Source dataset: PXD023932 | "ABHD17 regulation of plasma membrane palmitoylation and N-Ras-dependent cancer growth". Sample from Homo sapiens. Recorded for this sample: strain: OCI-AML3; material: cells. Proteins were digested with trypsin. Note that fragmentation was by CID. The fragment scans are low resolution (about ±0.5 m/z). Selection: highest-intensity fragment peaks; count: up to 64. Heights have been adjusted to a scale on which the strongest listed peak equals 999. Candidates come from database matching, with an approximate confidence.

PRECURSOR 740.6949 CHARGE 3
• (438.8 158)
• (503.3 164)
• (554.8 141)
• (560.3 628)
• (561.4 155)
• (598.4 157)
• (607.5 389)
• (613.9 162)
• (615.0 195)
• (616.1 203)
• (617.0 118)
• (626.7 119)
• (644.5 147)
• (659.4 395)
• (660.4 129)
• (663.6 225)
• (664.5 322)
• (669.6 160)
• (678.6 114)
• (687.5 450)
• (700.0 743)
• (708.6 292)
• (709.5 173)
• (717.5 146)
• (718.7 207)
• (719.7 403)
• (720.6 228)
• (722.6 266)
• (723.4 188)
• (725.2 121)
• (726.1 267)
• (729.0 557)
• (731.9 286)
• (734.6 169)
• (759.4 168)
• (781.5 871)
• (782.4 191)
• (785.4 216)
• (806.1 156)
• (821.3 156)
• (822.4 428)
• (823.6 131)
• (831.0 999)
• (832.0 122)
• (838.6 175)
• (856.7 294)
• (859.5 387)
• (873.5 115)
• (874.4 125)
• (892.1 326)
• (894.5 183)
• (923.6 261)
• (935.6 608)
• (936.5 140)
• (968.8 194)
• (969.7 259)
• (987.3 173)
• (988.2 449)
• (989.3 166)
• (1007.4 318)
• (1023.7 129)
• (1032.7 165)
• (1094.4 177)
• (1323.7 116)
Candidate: (+229.16)-NAHS(+27.99)ATTWSGQYVGGAEAR, 45% / (+229.16)-NAHSAT(+27.99)TWSGQYVGGAEAR, 20% / (+229.16)-NAHSATT(+27.99)WSGQYVGGAEAR, 15% / (+229.16)-NAHSATTWS(+27.99)GQYVGGAEAR, 5%
From protein: Streptavidin (P22629); Residues: 109-127; Species: Streptomyces avidinii; Neutral mass: 2219.063 Da
Annotation (top candidate): b13^2 = 831.0, b12^2 = 781.5, b11^2 = 700.0, y6 = 560.3, b17^2 = 988.2, y8 = 822.4, y7 = 659.4, b9^2 = 607.5, b14^2 = 859.5, y10 = 1007.4, b16^2 = 923.6, y11 = 1094.4, y5 = 503.3, b9-18^2 = 598.4, y6 13C = 561.4, y8 13C = 823.6, b18^2 = 1023.7, y7 13C = 660.4